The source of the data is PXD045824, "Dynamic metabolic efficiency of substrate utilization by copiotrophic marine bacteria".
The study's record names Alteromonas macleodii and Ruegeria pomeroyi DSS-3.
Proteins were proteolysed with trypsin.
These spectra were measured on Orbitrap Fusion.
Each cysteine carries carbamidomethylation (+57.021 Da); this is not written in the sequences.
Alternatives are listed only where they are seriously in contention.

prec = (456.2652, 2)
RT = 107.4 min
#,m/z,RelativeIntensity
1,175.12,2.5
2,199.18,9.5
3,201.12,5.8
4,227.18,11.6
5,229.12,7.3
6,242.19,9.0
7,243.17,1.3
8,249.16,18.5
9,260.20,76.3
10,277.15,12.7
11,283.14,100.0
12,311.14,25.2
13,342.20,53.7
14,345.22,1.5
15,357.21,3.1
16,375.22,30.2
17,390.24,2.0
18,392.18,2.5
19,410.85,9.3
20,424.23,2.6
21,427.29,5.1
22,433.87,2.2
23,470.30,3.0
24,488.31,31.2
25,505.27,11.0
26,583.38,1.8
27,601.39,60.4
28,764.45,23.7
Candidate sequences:
1) FYILDLK (confidence 0.99)
Modified residues: none
Chemical formula: C46H70N8O11
Matched intensity: 96%
Bond coverage: 5 of 6
Protein match: Poly(3-hydroxyalkanoate) polymerase (phaC, Q5LTW8)
Residues: 265-271
Protein's organism: Ruegeria pomeroyi
Residues whose order the peaks leave open: L6-K7
Annotated peaks: a2 283.14; y2 260.20; y5 601.39; internal-ILD 342.20; y4 488.31; y3 375.22; b2 311.14; y6 764.45; internal-YI-CO 249.16; internal-YI 277.15; internal-IL 227.18; internal-YILD 505.27; internal-IL-CO 199.18; y2-H2O 242.19; internal-LD 229.12; internal-LD-CO 201.12; y3-H2O 357.21; y4-H2O 470.30; b3 424.23; internal-YIL 390.24; y5-H2O 583.38; y2-NH3 243.17